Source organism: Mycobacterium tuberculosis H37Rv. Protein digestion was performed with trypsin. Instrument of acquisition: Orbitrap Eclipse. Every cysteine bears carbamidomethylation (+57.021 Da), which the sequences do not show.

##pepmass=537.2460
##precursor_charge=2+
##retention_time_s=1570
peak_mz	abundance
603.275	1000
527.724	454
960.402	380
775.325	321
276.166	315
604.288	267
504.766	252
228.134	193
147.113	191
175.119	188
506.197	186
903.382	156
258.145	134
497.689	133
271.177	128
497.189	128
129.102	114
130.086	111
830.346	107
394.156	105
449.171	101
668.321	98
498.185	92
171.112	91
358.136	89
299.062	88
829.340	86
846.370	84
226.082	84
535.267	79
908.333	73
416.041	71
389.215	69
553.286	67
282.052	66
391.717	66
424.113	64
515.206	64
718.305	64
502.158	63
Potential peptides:
#1 LGGAGDPDDTR, 99%
Modifications: none | Formula: C42H68N14O19 | Calculated mass: 1072.4785 Da | Precursor mass error: -1.0 ppm | Cleavages seen: 8 of 10 | Source protein: Serine/threonine-protein kinase PknF (pknF, P9WI75) | Residues the ladder does not order: P7-D9
Peak identities:
| m/z | ion |
|---|---|
| 171.112 | b2 |
| 175.119 | y1 |
| 228.134 | b3 |
| 276.166 | y2 |
| 603.275 | y5 |
| 718.305 | y6 |
| 775.325 | y7 |
| 829.340 | y8-NH3 |
| 846.370 | y8 |
| 903.382 | y9 |
| 960.402 | y10 |